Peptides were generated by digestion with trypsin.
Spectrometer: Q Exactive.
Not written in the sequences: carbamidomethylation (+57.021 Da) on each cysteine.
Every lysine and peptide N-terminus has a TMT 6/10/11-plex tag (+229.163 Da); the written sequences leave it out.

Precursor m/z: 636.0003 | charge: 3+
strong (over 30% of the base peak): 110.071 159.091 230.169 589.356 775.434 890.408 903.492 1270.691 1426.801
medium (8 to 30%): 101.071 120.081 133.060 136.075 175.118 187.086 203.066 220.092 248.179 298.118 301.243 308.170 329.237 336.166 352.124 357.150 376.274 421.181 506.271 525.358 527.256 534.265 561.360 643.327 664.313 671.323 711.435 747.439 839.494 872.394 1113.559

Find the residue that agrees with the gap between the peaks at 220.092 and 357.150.
Measured gap 137.058 versus residue mass 137.059: a match to histidine (H).

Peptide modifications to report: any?
Yes. Modification list: oxidation on M2.

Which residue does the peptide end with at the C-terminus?
Asparagine (N).

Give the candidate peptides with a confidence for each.
- VM[Oxidation]IWQIPEHGLHSN - very strong

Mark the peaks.
101.07 → imm Q
110.07 → imm H
133.06 → y1
159.09 → imm W
203.07 → y2-NH3
220.09 → y2
230.17 → intact tag
301.24 → a1
308.17 → int. HGL
329.24 → b1
357.15 → y3
421.18 → int. PEHG
525.36 → b3-CH4SO
527.26 → y5
534.27 → int. PEHGL
561.36 → a3
589.36 → b3
664.31 → y6
671.32 → int. PEHGLH
711.44 → b4-CH4SO
747.44 → a4
775.43 → b4
839.49 → b5-CH4SO
872.39 → y8-H2O
890.41 → y8
903.49 → b5

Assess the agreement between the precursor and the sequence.
The mass error is +1.1 ppm, as the calculated m/z is 635.9996.

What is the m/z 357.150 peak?
The peak at m/z 357.150 is assigned to y3, which represents the last 3 residues (HSN), charge 1+.

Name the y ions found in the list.
y1, y2, y3, y5, y6 and y8.

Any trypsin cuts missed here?
Zero missed sites.